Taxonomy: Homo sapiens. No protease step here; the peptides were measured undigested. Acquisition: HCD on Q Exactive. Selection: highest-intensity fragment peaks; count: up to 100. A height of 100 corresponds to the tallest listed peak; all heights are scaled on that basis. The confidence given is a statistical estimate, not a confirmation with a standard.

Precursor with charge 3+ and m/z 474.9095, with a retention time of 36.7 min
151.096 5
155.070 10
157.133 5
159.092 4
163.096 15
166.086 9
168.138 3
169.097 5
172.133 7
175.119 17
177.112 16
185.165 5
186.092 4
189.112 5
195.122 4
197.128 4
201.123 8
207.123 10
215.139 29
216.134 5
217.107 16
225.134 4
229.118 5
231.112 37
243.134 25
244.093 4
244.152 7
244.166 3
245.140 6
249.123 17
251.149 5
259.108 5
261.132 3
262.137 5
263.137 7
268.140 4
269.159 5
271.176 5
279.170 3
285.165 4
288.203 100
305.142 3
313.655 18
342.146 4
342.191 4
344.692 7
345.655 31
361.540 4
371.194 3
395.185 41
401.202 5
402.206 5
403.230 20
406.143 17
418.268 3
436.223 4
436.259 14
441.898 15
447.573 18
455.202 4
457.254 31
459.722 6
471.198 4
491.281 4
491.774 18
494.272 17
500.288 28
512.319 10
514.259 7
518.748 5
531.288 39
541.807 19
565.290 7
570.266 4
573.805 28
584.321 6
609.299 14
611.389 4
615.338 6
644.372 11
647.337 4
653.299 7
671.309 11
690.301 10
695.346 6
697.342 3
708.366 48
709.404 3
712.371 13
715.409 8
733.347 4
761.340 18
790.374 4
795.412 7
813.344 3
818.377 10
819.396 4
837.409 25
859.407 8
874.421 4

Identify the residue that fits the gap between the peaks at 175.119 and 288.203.
A residue mass of 113.084, that of leucine or isoleucine (L/I), matches the observed gap of 113.084.

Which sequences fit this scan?
EFM(ox)QRALQDLR
Confidence in the match: firm
Other contenders: none

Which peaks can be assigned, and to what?
y1 (175.119); y2 (288.203); y3 (403.230); y4 (531.288); y5 (644.372); y6 (715.409); y7^2 (436.259); y8^2 (500.288); y9^2 (573.805); y10^2 (647.337); y2-NH3 (271.176); y4-NH3 (514.259); y8-H2O^2 (491.281); y8-NH3^2 (491.774); y9-CH4SO^2 (541.807); y9-NH3^2 (565.290); y10-CH4SO^2 (615.338); b2-H2O (259.108); b3-H2O (406.143); b5-H2O (690.301); b5-H2O^2 (345.655); b6-H2O (761.340); b7-H2O (874.421); a2 (249.123)